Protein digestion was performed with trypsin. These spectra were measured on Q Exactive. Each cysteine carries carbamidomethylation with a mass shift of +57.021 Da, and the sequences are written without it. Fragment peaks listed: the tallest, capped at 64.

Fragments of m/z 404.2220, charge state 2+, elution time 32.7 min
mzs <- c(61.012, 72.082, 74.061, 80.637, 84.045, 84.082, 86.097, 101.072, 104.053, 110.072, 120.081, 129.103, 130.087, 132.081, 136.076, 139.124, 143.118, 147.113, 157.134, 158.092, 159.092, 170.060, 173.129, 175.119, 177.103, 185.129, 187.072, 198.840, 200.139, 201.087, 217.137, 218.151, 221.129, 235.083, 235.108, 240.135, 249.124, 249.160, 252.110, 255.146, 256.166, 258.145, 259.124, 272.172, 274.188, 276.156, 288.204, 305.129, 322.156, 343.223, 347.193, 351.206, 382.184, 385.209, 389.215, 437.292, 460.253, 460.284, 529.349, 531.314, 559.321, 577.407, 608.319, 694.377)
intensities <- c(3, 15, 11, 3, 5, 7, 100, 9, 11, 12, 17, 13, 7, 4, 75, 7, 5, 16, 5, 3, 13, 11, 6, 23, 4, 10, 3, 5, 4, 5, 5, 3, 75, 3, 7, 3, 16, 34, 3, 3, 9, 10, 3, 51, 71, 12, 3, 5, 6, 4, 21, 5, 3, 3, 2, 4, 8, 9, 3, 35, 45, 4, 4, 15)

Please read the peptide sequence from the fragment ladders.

At charge 2+, a precursor m/z of 404.2220 gives a neutral mass of 806.429 Da.

Reading from the C-terminal end, the y series starts at water plus a proton (19.018):
y1 175.119: +156.101 = R
y2 274.188: +99.069 = V
y3 389.215: +115.027 = D
y4 460.253: +71.038 = A
y5 559.321: +99.068 = V
The last y ion falls 248.12 short of MH+, which corresponds to maybe F + T; order not shown

Reading, N- to C-terminus: {248.12}VADVR (unresolved stretches are given as masses).

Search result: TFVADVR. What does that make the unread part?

248.12 Da is TF, whose residues add up to 248.116.
Calculated mass 806.429 Da; observed 806.429 Da.

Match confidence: 0.99
Explained peaks: Imm-V at 72.082, a1 at 74.061, Imm-F at 120.081, y1-NH3 at 158.092, y1 at 175.119, a2 at 221.129, b2 at 249.124, y2 at 274.188, int(VADV) at 385.209, y3 at 389.215, y4 at 460.253, y5 at 559.321